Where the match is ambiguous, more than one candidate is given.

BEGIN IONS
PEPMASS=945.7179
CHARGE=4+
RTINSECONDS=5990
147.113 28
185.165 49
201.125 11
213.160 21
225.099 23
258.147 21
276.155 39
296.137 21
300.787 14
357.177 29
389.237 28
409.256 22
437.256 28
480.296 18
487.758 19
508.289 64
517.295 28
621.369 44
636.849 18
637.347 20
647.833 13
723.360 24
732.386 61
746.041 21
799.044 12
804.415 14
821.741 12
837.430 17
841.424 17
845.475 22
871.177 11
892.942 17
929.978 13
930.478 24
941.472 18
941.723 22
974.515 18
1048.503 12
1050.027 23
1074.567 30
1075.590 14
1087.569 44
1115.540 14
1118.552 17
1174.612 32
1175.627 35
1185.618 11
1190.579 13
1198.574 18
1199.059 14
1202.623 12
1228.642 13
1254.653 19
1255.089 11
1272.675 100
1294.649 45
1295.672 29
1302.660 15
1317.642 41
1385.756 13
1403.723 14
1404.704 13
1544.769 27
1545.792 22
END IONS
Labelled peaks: 147.113 [y(1) +K], 276.155 [y(2) +E], 389.237 [y(3) +I], 517.295 [y(5) +GA], 732.386 [y(7) +SQ], 845.475 [y(8) +I], 1074.567 [y(10) +QT], 1175.627 [y(11) +T], 1272.675 [y(12) +P], 636.849 [y(12) 2+], 1385.756 [y(13) +L], 1050.027 [y(20) 2+], 1118.552 [y(21) 2+ +H], 746.041 [y(21) 3+], 821.741 [y(24) 3+ +AGV], 213.160 [b(2) +VI], 437.256 [b(4) +SH], 508.289 [b(5) +A], 621.369 [b(6) +I], 837.430 [b(8) +SE], 974.515 [b(9) +H], 487.758 [b(9) 2+], 1202.623 [b(11) +VE], 1317.642 [b(12) +D], 723.360 [b(14) 2+ +AG], 1544.769 [b(15) +V], 841.424 [b(16) 2+ +H], 799.044 [b(23) 3+], 258.147 [y(2)-H2O], 1254.653 [y(12)-H2O], 1115.540 [b(22)-H2O 2+], 185.165 [a(2)], 409.256 [a(4)], 480.296 [a(5)], 941.472 [prec-NH3 4+], 201.125 [int(IS)], 225.099 [int(SH)], 296.137 [int(SHA)], 637.347 [y(12) 2+ isotope], 941.723 [prec-NH3 4+ isotope]
Suggested sequence: VISHAISEHVEDAGVHSGDATLM[+15.9949]LPTQTISQGAIEK with a sodium ion in place of a proton (+21.982 Da); the site is not settled
Reliability: 0.90
Not ruled out: none in contention
Taxon: Rattus norvegicus

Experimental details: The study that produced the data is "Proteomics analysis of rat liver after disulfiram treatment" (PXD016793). The material is from Rattus norvegicus. Sample conditions: strain: Sprague-Dawley; material: liver; treatment: disulfiram; dose: 100 mg/kg body weight; medium: standard diet; time: 12 weeks. Peptides were generated by digestion with trypsin. Instrument used: Q Exactive. Fragmentation used: HCD.